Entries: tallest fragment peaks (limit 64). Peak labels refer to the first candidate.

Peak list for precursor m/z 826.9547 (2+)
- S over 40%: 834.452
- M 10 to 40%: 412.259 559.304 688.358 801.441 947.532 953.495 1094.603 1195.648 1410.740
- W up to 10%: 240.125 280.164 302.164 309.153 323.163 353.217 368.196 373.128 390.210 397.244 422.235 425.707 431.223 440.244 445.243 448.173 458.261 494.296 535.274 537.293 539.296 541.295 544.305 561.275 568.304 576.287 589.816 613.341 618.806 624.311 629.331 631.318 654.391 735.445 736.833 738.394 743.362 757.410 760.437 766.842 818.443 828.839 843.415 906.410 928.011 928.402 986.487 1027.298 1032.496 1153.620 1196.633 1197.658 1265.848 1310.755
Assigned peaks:
390.210  y3+
440.244  b5-H2O+
445.243  int. PLSF
458.261  b5+
539.296  y9-NH3++
541.295  b6-H2O+
559.304  b6+
589.816  y10-NH3++
624.311  y5+
631.318  int. PLSFW
688.358  b7-H2O+
801.441  b8-H2O+
818.443  precursor-NH3++
834.452  y7+
947.532  y8+
1094.603  y9+
1195.648  y10+
Best candidate: GSLSLTFLPLSFWGK (prob. 0.99)
Modifications: none; Chemical formula: C81H121N17O20; Monoisotopic mass: 1651.8974 Da; Mass error: -1.5 ppm; Bonds covered: 6 of 14; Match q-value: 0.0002; Protein: CD109 antigen (Cd109, Q8R422); Neutral mass: 1651.895 Da; Order not shown by the fragments: G1-L5, P9-L10, S11-F12, W13-K15

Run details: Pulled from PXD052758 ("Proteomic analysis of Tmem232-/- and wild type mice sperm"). Organism: Mus musculus. The sample: material: sperm from caudal epididymis; time: 8 weeks old; multiplexed genotypes: Tmem232 knockout and wild type. The proteins were cleaved with trypsin. The experiment used timsTOF Pro as its mass spectrometer. These are deconvoluted peaks, so an ion of higher charge, the precursor included, can appear at its 1+ m/z.